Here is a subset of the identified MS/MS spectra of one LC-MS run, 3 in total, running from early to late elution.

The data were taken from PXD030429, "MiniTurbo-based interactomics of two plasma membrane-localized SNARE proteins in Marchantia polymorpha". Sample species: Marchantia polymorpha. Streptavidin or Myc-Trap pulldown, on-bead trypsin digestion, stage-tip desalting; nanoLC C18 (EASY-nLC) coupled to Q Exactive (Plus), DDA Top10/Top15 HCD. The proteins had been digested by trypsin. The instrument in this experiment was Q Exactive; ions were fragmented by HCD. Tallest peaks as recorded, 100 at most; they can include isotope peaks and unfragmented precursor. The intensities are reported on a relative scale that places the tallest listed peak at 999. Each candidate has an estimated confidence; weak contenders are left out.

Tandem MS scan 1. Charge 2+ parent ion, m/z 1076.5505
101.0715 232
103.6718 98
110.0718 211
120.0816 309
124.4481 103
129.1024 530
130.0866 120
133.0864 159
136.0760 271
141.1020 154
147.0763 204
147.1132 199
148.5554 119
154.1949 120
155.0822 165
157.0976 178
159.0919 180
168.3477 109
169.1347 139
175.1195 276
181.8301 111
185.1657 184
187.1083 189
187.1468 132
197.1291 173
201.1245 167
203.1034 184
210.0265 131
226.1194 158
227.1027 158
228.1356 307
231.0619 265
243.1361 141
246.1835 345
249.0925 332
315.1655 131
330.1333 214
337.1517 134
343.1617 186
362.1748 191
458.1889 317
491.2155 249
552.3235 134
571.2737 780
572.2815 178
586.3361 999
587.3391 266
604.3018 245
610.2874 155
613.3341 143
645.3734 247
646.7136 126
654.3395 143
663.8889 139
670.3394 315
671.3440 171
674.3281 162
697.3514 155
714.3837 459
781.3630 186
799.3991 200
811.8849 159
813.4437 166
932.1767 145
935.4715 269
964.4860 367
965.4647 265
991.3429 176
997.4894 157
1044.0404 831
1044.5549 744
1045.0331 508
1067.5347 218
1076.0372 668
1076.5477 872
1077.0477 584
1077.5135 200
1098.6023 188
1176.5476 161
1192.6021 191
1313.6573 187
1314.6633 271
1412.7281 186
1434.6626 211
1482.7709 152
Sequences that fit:
  TM(+15.99)LELLNQLDGFDARGDVK picked at isotope +1 (confidence 90%)
Modifications: oxidation on M2
Elemental formula: C92H151N25O32S
Annotation: 1076.5477 [p^2 isotope], 1044.0404 [p-CH4SO^2], 1076.0372 [p^2], 1077.0477 [p^2 2nd isotope], 129.1024 [y1-H2O], 964.4860 [y9], 246.1835 [y2], 249.0925 [b2], 120.0816 [imm(F)], 491.2155 [b4], 645.3734 [y6], 604.3018 [b5], 101.0715 [imm(Q)], 1067.5347 [p-NH3^2], 147.1132 [y1], 362.1748 [b3], 1192.6021 [y11], 130.0866 [y1-NH3]

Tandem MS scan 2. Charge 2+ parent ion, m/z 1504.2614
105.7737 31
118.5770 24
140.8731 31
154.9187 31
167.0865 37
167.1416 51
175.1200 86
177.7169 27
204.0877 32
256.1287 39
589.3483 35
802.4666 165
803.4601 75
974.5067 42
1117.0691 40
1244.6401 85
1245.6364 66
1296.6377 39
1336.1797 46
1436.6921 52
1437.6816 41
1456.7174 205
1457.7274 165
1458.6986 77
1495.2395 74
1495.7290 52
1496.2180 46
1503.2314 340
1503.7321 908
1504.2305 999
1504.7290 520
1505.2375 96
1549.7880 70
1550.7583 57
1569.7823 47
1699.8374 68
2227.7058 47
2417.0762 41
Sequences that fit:
  ATTVTGLEMFQKELPDAQAGDNVGMLLR picked at isotope +2 (confidence 90%)
Modifications: none
Elemental formula: C129H213N35O43S2
Annotation: 1456.7174 [y14], 1457.7274 [y14 isotope], 802.4666 [y7], 175.1200 [y1], 1244.6401 [y12], 1549.7880 [b14], 1245.6364 [y12 isotope], 1436.6921 [b13], 1569.7823 [y15], 974.5067 [y9], 1117.0691 [y20^2], 256.1287 [b3-H2O], 589.3483 [y5]

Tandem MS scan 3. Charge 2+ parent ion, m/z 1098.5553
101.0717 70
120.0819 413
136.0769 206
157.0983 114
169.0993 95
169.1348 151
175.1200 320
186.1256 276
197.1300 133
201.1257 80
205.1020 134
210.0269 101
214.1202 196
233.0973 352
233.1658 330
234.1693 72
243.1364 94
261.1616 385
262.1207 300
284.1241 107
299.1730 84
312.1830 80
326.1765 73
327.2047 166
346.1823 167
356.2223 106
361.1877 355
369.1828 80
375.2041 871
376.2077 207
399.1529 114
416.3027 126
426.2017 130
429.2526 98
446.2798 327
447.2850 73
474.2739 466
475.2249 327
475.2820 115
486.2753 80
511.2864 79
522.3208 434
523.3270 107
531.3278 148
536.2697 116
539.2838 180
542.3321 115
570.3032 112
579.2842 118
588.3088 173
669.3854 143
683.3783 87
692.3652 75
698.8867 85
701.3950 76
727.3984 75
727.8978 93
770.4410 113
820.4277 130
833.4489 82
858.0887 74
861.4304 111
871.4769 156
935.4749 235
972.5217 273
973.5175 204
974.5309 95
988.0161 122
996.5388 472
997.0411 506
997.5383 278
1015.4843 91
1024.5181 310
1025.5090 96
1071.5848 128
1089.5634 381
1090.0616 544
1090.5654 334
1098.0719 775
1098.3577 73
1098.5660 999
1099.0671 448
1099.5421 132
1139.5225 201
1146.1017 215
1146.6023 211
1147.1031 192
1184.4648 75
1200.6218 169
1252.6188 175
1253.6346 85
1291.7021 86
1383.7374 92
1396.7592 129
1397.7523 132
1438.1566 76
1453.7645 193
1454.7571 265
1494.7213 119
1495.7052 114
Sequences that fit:
  TMLELLNQLDGFSSDDRIK picked at isotope +1 (confidence 95%)
Modifications: none
Elemental formula: C94H155N25O33S
Annotation: 1090.0616 [p-NH3^2 isotope], 120.0819 [imm(F)], 1089.5634 [p-NH3^2], 233.0973 [b2], 1090.5654 [p-NH3^2 2nd isotope], 475.2249 [b4], 1024.5181 [y9], 1139.5225 [y10], 1252.6188 [y11], 588.3088 [b5], 346.1823 [b3], 531.3278 [y4], 205.1020 [a2], 820.4277 [y7], 416.3027 [y3], 1494.7213 [y13], 570.3032 [b5-H2O], 683.3783 [b6-H2O], 701.3950 [b6], 101.0717 [imm(Q)]